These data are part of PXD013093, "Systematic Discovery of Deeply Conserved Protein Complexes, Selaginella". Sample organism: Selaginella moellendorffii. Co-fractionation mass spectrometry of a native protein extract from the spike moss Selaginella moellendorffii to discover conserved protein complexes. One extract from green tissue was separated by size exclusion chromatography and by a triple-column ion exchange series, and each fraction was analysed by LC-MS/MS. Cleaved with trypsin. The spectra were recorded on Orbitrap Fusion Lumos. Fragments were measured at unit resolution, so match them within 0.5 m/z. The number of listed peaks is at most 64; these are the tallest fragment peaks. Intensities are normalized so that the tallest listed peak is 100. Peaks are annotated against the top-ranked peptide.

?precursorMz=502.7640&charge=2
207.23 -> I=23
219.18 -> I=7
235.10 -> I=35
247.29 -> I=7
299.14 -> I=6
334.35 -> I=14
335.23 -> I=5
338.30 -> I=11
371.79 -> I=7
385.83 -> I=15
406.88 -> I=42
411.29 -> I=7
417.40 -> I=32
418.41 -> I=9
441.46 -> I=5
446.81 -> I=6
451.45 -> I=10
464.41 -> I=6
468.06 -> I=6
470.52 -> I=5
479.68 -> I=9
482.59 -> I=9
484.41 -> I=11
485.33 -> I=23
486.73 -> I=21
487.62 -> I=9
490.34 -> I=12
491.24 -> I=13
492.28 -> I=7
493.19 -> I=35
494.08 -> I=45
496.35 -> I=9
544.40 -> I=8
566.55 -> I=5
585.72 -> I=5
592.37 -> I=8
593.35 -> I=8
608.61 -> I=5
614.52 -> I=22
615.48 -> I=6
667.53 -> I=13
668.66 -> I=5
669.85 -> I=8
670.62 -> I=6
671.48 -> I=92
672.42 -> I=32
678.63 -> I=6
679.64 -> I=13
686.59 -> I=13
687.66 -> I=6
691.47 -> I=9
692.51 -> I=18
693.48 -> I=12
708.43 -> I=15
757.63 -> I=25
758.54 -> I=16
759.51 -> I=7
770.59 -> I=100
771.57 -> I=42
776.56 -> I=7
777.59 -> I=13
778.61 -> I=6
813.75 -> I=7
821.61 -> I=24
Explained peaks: 770.59 = y6 | 671.48 = y5 | 494.08 = prec-H2O^2 | 771.57 = y6+i | 235.10 = b2 | 672.42 = y5+i | 207.23 = a2 | 614.52 = y4 | 385.83 = y6^2 | 334.35 = b3 | 667.53 = b6 | 338.30 = y2 | 451.45 = y3 | 615.48 = y4+i | 668.66 = b6+i
Peptide: SFVGYLYR [very high]
Theoretical neutral mass: 1003.5127 Da; Explained intensity: 46%; Cleavages seen: 5 of 7; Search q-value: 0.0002; Protein's organism: Selaginella moellendorffii; Neutral mass: 1003.513 Da